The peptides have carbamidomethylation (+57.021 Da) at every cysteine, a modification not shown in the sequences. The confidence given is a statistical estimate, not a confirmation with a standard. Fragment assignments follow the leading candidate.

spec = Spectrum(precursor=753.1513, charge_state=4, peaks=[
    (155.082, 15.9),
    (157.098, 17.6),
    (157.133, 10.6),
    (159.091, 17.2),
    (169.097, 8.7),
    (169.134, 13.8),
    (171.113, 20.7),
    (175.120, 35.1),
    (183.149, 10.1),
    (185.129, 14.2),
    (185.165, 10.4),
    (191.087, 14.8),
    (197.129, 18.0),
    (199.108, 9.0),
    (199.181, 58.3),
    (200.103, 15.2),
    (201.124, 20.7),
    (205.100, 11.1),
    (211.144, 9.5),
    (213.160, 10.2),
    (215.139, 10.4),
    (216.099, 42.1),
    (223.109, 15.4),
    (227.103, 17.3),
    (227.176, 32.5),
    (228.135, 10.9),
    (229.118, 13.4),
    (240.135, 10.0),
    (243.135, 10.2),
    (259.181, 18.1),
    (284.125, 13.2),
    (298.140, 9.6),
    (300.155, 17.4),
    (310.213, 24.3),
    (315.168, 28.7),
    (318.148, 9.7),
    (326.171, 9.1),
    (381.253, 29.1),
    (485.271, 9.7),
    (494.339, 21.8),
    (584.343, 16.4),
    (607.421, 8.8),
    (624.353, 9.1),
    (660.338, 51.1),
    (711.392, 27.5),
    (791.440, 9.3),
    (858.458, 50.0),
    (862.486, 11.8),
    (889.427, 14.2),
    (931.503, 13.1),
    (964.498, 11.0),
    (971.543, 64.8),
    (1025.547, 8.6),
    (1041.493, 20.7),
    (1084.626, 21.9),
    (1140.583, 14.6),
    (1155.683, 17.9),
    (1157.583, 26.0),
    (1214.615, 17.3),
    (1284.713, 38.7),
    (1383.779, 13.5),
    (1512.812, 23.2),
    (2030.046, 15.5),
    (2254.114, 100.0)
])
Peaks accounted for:
mz,ion
660.338,y6
931.503,y9
1157.583,y11
1214.615,y12
216.099,b2
315.168,b3
485.271,b5
584.343,b6
1140.583,y11-NH3
298.140,b3-NH3
Peptide candidates:
1) SQVVAVVTDGTAVLGLGDIGPEASLPVMEGK 0.90
Mods: none | Monoisotopic mass: 3008.5740 Da | Error: +0.7 ppm | Intensity explained: 18% | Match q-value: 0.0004 | Protein's organism: Streptomyces rimosus | Precursor neutral mass: 3008.576 Da | Order not shown by the fragments: S1-Q2, V4-A5, V7-I19, P21-E22, A23-L25, P26-K31

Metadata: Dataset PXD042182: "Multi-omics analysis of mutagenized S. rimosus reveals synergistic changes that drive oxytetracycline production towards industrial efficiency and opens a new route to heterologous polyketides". Sample: Streptomyces rimosus subsp. rimosus. Recorded for this sample: material: cells. The enzyme used for digestion was trypsin. Spectra were acquired on Q Exactive HF. The software merged each recognised isotope cluster into one peak at charge 1.